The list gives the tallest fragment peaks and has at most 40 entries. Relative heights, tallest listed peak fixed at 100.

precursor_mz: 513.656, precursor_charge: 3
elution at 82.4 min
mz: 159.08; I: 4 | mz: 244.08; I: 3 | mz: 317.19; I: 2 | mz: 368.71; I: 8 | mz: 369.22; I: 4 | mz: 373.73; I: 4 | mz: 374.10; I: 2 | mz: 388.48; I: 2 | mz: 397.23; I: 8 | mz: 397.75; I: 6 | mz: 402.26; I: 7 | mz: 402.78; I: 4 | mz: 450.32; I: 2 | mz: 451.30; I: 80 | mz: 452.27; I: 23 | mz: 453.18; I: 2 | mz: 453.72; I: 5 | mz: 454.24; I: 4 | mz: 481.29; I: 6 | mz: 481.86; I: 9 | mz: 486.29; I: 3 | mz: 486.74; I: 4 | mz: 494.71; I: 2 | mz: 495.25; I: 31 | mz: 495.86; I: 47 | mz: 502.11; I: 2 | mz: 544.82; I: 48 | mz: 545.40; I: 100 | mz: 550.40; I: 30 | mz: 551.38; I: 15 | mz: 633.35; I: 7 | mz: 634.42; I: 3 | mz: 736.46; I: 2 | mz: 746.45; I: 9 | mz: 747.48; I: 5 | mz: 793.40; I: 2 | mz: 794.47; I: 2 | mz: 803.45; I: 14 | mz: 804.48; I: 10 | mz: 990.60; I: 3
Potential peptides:
1. (+304.21)-NTIIGWVK(+304.21): 99%
Molecular formula: C60[13C]14H121N13[15N]4O17; Bond coverage: 5 of 7; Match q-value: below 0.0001; Organism: Streptomyces formicae; Neutral mass: 1537.946 Da; Stretches of unproven order: N1-I3
Identified fragments: y1 +K(+304.21) = 451.30, y2 +V = 550.40, y3 +W = 736.46, y3^2+ = 368.71, y4 +G = 793.40, y4^2+ = 397.23, y5^2+ +I = 453.72, b3 +(+304.21)-NTI = 633.35, b4 +I = 746.45, b4^2+ = 373.73, b5 +G = 803.45, b5^2+ = 402.26, b6^2+ +W = 495.25, b7^2+ +V = 544.82, b6-18^2+ = 486.29, imm. W = 159.08, y1 isotope = 452.27, b3 isotope = 634.42, b4 isotope = 747.48

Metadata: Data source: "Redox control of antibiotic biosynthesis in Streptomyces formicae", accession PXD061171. Sample origin: Streptomyces formicae. The sample: material: whole-cell biomass; medium: SFM agar; time: 5 days growth. Digestion enzyme: trypsin. MS/MS on Orbitrap Eclipse, fragmentation by CID. Low-resolution MS/MS; allow 0.5 m/z on fragment masses.